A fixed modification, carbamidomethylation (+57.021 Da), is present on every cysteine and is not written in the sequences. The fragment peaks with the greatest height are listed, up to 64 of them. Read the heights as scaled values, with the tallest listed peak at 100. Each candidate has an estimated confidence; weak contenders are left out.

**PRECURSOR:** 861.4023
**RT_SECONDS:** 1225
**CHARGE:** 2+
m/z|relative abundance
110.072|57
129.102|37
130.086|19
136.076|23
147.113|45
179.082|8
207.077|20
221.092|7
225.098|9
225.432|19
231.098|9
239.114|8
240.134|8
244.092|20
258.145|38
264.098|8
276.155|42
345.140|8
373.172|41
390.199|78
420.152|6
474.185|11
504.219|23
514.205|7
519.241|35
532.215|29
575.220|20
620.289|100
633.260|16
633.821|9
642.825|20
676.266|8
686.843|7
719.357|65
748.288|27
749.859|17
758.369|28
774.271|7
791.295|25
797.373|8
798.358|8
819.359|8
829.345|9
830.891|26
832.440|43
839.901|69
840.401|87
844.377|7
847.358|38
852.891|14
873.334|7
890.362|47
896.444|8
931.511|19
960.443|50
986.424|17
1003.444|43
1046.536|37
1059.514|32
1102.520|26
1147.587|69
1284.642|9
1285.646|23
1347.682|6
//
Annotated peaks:
| m/z | ion |
|---|---|
| 110.07 | Imm-H |
| 129.10 | y1-H2O |
| 130.09 | y1-NH3 |
| 136.08 | Imm-Y |
| 147.11 | y1 |
| 179.08 | a1 |
| 207.08 | b1 |
| 225.10 | int(SH) |
| 231.10 | int(TE) |
| 239.11 | int(HT) |
| 244.09 | int(EN) |
| 258.15 | y2-H2O |
| 264.10 | b2 |
| 276.16 | y2 |
| 345.14 | int(TEN) |
| 373.17 | y3-NH3 |
| 390.20 | y3 |
| 420.15 | b4-H2O |
| 474.19 | int(TENE) |
| 519.24 | y4 |
| 575.22 | b5 |
| 620.29 | y5 |
| 633.82 | y11-H2O(2+) |
| 642.83 | y11(2+) |
| 676.27 | b6 |
| 719.36 | y6 |
| 749.86 | y14-NH3(2+) |
| 758.37 | y14(2+) |
| 791.30 | b7 |
| 832.44 | y7 |
| 852.89 | prec-NH3(2+) |
| 890.36 | b8 |
| 931.51 | y8 |
| 1003.44 | b9 |
| 1046.54 | y9 |
| 1102.52 | b10 |
| 1147.59 | y10 |
| 1284.64 | y11 |
Suggested sequence: [+43.0058]-YGSSHTDVIVTENEK [0.90]
Mods: carbamylation on the N-terminus
Formula: C72H112N20O29
Theoretical neutral mass: 1720.7904 Da
Share of listed intensity explained: 67%
From protein: Delta-1-pyrroline-5-carboxylate synthase (Aldh18a1, Q9Z110)
Protein positions: 691-705
Organism: Mus musculus
Precursor neutral mass: 1720.790 Da

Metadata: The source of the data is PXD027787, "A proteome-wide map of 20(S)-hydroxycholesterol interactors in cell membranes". Organism: Mus musculus. A biotinylated, photoreactive chemoproteomics probe mimicking the osteogenic oxysterol 20(S)-hydroxycholesterol was used to map its protein interactors in membranes of living mouse fibroblasts. Probe pulldowns with competition by 20(S)-hydroxycholesterol and related sterols were quantified by TMT multiplexing or label-free analysis. Experimental condition: strain: NIH3T3; material: cell lysate; extract: biotinylated 20(S)-hydroxycholesterol probe pulldown. Protein digestion was performed with trypsin. The spectra were recorded with HCD fragmentation.